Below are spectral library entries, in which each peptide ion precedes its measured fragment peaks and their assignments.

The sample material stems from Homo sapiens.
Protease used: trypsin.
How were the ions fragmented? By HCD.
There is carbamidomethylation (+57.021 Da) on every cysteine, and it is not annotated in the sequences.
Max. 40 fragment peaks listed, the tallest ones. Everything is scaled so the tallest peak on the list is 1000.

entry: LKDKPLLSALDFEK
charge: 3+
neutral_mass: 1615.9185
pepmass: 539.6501
peak_mz: [129.103, 120.081, 137.117, 136.076, 809.405, 147.114, 651.337, 288.203, 226.119, 183.150, 423.226, 258.146, 130.087, 159.092, 211.146, 159.078, 722.380, 695.448, 444.220, 159.113, 582.365, 175.119, 242.188, 185.128, 244.131, 1132.632, 695.861, 157.135, 394.242, 221.103, 173.130, 276.156, 137.108, 952.457, 390.773, 482.206, 426.274, 300.154, 1297.970, 334.731]
h: [1000, 466, 396, 373, 184, 166, 158, 148, 79, 76, 76, 69, 69, 68, 66, 65, 63, 61, 61, 58, 56, 56, 54, 54, 52, 51, 50, 49, 48, 48, 47, 47, 47, 46, 46, 45, 44, 43, 41, 41]
assignment: ["y1-H2O", "imm(F)", null, null, "y7", "y1", "y5", null, null, null, "y3", "y2-H2O", "y1-NH3", null, null, null, "y6", "b6", null, null, "b5", null, "b2", null, null, "y10", null, null, null, null, null, "y2", null, null, null, null, null, null, null, null]
Est. probability: 0.99